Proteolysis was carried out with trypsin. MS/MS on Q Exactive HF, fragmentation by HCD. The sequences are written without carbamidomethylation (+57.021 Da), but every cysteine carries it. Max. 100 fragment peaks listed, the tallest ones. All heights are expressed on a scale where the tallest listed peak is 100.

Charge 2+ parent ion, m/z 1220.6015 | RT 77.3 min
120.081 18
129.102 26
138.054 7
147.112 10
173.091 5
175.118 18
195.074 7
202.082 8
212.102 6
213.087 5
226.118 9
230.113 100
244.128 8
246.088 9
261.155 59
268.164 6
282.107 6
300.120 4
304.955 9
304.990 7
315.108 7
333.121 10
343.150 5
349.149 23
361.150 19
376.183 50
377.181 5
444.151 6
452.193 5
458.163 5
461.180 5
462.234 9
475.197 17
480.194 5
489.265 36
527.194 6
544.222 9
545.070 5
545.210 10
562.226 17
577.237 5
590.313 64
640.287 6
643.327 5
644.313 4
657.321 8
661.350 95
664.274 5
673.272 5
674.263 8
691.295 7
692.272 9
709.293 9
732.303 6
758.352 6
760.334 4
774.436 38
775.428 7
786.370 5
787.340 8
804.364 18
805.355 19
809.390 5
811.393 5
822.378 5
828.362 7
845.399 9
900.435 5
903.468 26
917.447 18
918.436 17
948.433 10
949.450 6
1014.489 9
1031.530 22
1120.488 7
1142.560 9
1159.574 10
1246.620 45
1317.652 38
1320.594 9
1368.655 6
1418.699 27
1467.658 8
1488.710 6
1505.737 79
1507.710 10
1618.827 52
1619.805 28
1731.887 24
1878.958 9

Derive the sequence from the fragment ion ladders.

Precursor at m/z 1220.6015 and 2+, hence neutral mass 2439.188 Da.

Here is the y series, read from the C-terminus and starting from water plus a proton (19.018):
y1 147.112: +128.094 = K
y2 261.155: +114.043 = N
y3 376.183: +115.028 = D
y4 489.265: +113.082 = L/I
y5 590.313: +101.048 = T
y6 661.350: +71.037 = A
y7 774.436: +113.086 = L/I
y8 903.468: +129.032 = E
y9 1031.530: +128.062 = Q
y10 1159.574: +128.044 = Q
y11 1246.620: +87.046 = S
y12 1317.652: +71.032 = A
y13 1418.699: +101.047 = T
y14 1505.737: +87.038 = S
y15 1618.827: +113.090 = L/I
From: last y ion; to: whole peptide (MH+); difference: 821.37 = an open gap

The b ions, taken from the N-terminus, build up from a proton (1.007):
b2 230.113: +229.106 = a gap consistent with Q + T
b3 361.150: +131.037 = M
b4 475.197: +114.047 = N
b5 562.226: +87.029 = S
b6 709.293: +147.067 = F
b7 822.378: +113.085 = L/I

Together the steps give [229.106 Da]MNSFLLSTASQQELATLDNK, with each open stretch written as its mass. Leu and Ile weigh the same, so both are written L.

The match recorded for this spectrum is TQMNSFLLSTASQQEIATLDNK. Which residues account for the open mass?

229.106 Da is TQ, whose residues add up to 229.106.
The peptide's calculated mass is 2439.195 Da.

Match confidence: very high
Peak identities: y1 = 147.112 | y2 = 261.155 | y3 = 376.183 | y4 = 489.265 | y5 = 590.313 | y6 = 661.350 | y7 = 774.436 | y8 = 903.468 | y9 = 1031.530 | y10 = 1159.574 | y11 = 1246.620 | y12 = 1317.652 | y13 = 1418.699 | y14 = 1505.737 | y15 = 1618.827 | y16 = 1731.887 | y17 = 1878.958 | b2 = 230.113 | b3 = 361.150 | b4 = 475.197 | b5 = 562.226 | b6 = 709.293 | b7 = 822.378 | y1-18 = 129.102 | y2-17 = 244.128 | y6-18 = 643.327 | y6-17 = 644.313 | y9-17 = 1014.489 | y10-17 = 1142.560 | y14-17 = 1488.710 | b2-18 = 212.102 | b2-17 = 213.087 | b3-18 = 343.150 | b4-17 = 458.163 | b5-18 = 544.222 | b5-17 = 545.210 | b6-18 = 691.295 | b6-17 = 692.272 | b7-18 = 804.364 | b7-17 = 805.355 | b8-18 = 917.447 | b8-17 = 918.436 | int TA = 173.091 | int NS = 202.082 | int MN = 246.088 | int MNS-18 = 315.108 | int MNS = 333.121 | int NSF = 349.149 | int QMNS = 461.180 | int NSFL = 462.234 | immonium F = 120.081